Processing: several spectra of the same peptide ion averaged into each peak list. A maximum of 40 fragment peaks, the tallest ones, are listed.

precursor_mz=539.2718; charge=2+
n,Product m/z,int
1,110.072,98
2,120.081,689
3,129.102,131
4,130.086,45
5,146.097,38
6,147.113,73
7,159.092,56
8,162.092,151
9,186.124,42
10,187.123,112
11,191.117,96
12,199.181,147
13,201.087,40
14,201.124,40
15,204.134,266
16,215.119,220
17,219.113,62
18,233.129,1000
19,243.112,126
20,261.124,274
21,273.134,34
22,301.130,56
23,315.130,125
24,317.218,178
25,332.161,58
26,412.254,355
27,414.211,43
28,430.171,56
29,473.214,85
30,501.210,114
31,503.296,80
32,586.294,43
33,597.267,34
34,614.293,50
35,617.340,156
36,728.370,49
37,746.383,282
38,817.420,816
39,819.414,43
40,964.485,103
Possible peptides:
1. [Acetyl]-AFAENWLGK [0.99]
Mods: acetylation on the N-terminus
Theoretical neutral mass: 1076.5291 Da
Matched intensity: 78%
From protein: Succinate--CoA ligase [ADP-forming] subunit beta (sucC, P0A836)
Assignments:
y1 +K 147.113
y2 +G 204.134
y3 +L 317.218
y4 +W 503.296
y5 +N 617.340
y6 +E 746.383
y7 +A 817.420
y8 +F 964.485
b2 +[Acetyl]-AF 261.124
b3 +A 332.161
y1-H2O 129.102
y1-NH3 130.086
y2-H2O 186.124
y6-H2O 728.370
b2-H2O 243.112
a2 233.129
FA-CO internal 191.117
AE internal 201.087
FA internal 219.113
NW-CO internal 273.134
NW internal 301.130
AEN internal 315.130
NWL internal 414.211
ENW internal 430.171
AENW internal 501.210
immonium F 120.081
immonium W 159.092

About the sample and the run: The sample originates from Escherichia coli. For these spectra the fragmentation method was HCD.